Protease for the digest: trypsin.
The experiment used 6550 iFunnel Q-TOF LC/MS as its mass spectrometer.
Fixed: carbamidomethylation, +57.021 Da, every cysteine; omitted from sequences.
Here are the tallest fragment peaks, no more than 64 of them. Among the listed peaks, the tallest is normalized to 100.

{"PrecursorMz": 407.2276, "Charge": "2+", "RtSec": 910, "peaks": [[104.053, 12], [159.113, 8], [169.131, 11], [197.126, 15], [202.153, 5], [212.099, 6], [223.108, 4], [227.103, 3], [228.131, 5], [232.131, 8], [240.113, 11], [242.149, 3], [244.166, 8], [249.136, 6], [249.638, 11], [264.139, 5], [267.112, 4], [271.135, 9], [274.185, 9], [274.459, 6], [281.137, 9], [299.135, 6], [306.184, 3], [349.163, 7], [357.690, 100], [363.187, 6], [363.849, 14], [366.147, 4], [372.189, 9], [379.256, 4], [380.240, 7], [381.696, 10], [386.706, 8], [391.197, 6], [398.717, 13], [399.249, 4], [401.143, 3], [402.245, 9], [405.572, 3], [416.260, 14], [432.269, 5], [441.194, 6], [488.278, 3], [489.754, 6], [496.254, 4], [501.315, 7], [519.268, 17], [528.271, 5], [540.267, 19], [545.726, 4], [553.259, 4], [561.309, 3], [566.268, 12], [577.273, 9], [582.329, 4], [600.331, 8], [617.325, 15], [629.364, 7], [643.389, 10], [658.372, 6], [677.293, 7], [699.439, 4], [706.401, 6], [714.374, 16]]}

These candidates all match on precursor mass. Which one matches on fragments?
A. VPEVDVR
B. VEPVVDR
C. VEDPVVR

Answer: A
b and y ions that find a matching peak: 7 for A, 3 for B and 5 for C.

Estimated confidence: high
Explained peaks: 274.185 [y2] | 488.278 [y4] | 617.325 [y5] | 714.374 [y6] | 357.690 [y6^2] | 197.126 [b2] | 540.267 [b5] | 372.189 [y3-NH3] | 169.131 [a2] | 398.717 [p-NH3^2] | 441.194 [int(PEVD)]